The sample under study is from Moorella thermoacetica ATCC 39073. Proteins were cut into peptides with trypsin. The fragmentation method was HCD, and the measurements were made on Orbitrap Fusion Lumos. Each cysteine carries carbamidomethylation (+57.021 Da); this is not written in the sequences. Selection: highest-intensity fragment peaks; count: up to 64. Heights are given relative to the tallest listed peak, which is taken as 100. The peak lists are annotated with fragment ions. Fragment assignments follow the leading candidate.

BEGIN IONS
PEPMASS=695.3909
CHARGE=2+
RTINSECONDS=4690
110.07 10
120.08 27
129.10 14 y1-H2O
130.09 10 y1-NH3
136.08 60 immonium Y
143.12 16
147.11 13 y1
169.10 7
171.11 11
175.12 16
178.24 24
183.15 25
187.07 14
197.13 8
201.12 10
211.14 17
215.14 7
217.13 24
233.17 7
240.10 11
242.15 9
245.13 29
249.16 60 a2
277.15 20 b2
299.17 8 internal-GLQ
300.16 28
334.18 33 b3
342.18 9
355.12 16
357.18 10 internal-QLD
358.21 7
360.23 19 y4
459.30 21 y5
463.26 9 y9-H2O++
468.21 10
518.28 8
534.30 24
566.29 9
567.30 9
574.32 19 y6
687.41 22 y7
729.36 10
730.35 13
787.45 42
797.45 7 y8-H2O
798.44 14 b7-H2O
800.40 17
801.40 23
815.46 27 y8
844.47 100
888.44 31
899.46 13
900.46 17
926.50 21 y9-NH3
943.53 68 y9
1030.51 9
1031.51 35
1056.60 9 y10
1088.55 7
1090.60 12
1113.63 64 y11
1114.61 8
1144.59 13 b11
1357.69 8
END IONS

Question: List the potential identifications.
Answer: YLGLQQLDVGGVK
Probability correct: 0.99
Alternative assignments: n/a
Apparently also in the isolation window: FPIMVAYGYQAK, 2+, precursor 694.36. Ions: 245.13 b2, 358.21 b3, 566.29 y5, 729.36 y6, 800.40 y7, 1030.51 y9